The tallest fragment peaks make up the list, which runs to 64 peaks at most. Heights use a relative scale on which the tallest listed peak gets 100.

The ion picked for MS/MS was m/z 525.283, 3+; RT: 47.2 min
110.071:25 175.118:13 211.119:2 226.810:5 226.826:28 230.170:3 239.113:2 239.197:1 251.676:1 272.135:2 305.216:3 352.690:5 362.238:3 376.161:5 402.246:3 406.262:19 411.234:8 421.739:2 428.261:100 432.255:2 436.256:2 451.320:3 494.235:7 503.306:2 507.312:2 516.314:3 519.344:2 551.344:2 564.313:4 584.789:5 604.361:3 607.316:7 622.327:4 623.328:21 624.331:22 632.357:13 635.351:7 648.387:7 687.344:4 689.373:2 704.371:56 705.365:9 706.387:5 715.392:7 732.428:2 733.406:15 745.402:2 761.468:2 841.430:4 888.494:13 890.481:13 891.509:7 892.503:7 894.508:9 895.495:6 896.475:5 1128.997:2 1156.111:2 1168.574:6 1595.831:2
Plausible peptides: {"[TMTpro]-TPETHPLTW[Dioxidation]R": "90%"}
PTMs: a TMTpro tag on the N-terminus and dioxidation on W9 | Elemental formula: C64[13C]7H109N17[15N]2O21 | Monoisotopic mass: 1572.8221 Da | Intensity explained: 38% | Bonds covered: 7 of 9 | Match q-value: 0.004
Fragment matches:
704.371,y5
110.071,imm H
406.262,b1
733.406,b4
175.118,y1
632.357,b3
607.316,y4
494.235,y3
715.392,b4-H2O
1168.574,y9
376.161,y2-NH3
352.690,y5++
584.789,y9++
841.430,y6
687.344,y5-NH3
604.361,a3
305.216,intact tag

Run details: The proteins had been digested by trypsin. The measurements were made on Orbitrap Fusion Lumos.